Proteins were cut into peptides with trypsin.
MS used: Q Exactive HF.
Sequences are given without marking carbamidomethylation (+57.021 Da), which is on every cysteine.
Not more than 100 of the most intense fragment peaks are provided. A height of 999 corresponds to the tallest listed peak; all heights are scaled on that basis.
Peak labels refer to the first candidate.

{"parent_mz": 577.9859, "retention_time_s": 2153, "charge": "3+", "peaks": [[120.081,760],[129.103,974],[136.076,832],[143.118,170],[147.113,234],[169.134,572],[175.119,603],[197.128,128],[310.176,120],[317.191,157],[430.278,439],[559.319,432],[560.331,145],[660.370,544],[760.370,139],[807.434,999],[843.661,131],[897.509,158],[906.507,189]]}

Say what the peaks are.
175.12 is y1 +R | 317.19 is y3 +AA | 430.28 is y4 +L | 559.32 is y5 +E | 660.37 is y6 +T | 807.43 is y7 +F | 906.51 is y8 +V | 169.13 is internal-PV-CO | 197.13 is internal-PV | 120.08 is imm F

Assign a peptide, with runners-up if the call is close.
RKVEESPVFTELAAR
Match probability: 98%

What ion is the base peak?
The ion y7 gives the peak at m/z 807.434; it corresponds to the last 7 residues (FTELAAR), charge 1+.